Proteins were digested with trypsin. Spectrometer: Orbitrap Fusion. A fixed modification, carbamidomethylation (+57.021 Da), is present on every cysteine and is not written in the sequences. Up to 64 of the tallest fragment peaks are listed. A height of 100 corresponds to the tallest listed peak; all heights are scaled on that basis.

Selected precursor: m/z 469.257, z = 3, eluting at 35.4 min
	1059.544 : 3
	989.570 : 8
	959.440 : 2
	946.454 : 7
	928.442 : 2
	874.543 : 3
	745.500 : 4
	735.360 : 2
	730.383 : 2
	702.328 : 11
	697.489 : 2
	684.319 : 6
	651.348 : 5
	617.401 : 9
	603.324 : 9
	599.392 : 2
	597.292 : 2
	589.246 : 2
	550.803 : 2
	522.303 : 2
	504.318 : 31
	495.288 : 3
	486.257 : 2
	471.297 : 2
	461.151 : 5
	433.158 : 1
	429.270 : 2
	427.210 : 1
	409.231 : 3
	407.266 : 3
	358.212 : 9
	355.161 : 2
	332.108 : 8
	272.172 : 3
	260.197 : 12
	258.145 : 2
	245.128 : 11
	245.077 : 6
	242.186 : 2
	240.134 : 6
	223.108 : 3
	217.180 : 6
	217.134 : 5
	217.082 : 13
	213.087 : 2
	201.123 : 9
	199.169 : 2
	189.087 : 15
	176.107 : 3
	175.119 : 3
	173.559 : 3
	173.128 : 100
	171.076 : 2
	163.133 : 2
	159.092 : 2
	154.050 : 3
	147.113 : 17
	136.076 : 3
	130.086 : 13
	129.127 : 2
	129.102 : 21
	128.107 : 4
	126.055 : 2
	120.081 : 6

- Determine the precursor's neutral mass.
  1404.749 Da, found by subtracting 1.00728 from the m/z and multiplying the difference by 3.

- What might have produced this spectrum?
  SLSEDEKLPFIK (near certain, 99%)

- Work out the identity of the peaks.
  y1 = 147.113, y2 = 260.197, y3 = 407.266, y4 = 504.318, y5 = 617.401, y6 = 745.500, y7 = 874.543, y8 = 989.570, y8^2+ = 495.288, y10^2+ = 603.324, b2 = 201.123, y1-H2O = 129.102, y1-NH3 = 130.086, y2-H2O = 242.186, y9-H2O^2+ = 550.803, y11-NH3^2+ = 651.348, a2 = 173.128, internal-SE-CO = 189.087, internal-SE = 217.082, internal-PF-CO = 217.134, internal-EK-H2O = 240.134, internal-ED = 245.077, internal-PF = 245.128, internal-EK = 258.145, internal-SED = 332.108, internal-LPF = 358.212, internal-SEDE = 461.151, internal-LPFI = 471.297, internal-DEKL = 486.257, Imm-F = 120.081

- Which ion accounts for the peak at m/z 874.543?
  Assignment for m/z 874.543: y7, i.e. the last 7 residues (EKLPFIK), charge 1+.

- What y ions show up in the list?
  y1, y2, y3, y4, y5, y6, y7, y8 and y10.

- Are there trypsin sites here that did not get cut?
  1: after K7.

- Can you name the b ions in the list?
  b2.